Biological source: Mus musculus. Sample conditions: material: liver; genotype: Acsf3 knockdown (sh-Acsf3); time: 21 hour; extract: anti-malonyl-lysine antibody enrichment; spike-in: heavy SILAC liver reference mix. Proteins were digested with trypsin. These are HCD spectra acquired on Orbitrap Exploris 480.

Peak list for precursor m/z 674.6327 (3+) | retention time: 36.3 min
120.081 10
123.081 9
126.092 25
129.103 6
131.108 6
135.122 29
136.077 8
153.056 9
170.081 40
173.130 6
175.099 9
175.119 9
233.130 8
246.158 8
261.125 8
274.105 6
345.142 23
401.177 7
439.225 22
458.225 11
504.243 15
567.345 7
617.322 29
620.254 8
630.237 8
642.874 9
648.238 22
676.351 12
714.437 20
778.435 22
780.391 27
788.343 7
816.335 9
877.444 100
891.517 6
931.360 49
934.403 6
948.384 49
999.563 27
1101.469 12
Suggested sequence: REDC[Carbamidomethyl]SPADK[Malonyl]PYIEEAR
P(correct): 0.99
Modified residues: carbamidomethylation on C4 and malonylation on K9 | Formula: C83H128N24O33S | Error: -1.7 ppm | Backbone bonds with an ion: 10 of 15 | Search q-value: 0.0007 | Protein: Carboxymethylenebutenolidase homolog (Cmbl, Q8R1G2) | Location: 219-234 | Taxon: Mus musculus | Neutral mass: 2020.876 Da | Order not fixed by the main ion series: R1-D3, C4-S5, P6-A7
Labelled peaks:
  136.08 immonium Y
  175.12 y1
  233.13 int(PY-CO)
  246.16 y2
  261.13 int(PY)
  401.18 b3
  439.23 y7(2+)
  504.24 y4
  617.32 y5
  630.24 b5-H2O
  648.24 b5
  780.39 y6
  788.34 a7
  816.34 b7
  877.44 y7
  931.36 b8